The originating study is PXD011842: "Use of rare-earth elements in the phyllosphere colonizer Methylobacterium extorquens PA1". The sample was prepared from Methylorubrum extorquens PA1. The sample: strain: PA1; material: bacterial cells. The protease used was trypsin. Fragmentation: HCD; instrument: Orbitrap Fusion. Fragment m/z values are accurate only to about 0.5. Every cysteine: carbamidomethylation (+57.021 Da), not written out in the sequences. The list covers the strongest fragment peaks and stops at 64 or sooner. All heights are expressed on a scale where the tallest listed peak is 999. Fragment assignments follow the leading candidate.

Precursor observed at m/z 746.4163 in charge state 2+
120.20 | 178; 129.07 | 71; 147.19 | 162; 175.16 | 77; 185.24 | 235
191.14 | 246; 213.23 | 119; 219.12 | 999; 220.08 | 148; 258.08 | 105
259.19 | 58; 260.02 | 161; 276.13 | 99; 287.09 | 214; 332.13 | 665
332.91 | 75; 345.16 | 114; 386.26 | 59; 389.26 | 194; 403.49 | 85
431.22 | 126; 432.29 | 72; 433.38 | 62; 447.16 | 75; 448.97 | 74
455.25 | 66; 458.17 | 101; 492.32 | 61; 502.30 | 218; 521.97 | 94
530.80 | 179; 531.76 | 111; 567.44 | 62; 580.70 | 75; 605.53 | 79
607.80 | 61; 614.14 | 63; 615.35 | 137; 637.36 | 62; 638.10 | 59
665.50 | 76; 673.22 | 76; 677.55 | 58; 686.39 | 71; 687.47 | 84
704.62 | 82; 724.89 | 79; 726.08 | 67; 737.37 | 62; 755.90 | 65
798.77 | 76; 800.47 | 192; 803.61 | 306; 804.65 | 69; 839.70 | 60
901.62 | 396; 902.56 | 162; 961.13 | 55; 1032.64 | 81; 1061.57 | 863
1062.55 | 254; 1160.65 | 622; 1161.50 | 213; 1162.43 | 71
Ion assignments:
ion	m/z
y1-H2O	129.07
y1	147.19
a2	191.14
b2	219.12
y2-H2O	258.08
y2	276.13
b3	332.13
y3	389.26
b4	431.22
y4	502.30
y5	615.35
y11++	637.36
y6	686.39
parent-H2O++	737.37
y7	800.47
y8	901.62
y8 isotope	902.56
y9	1061.57
y9 isotope	1062.55
y10	1160.65
y10 isotope	1161.50
Top hit: FAIVCTNALLLEK
How sure: almost certain, 99%
Modified residues: only the fixed ones
Calculated monoisotopic mass: 1490.8167 Da
Precursor error: +0.9 ppm
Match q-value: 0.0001
Taxon: Methylorubrum extorquens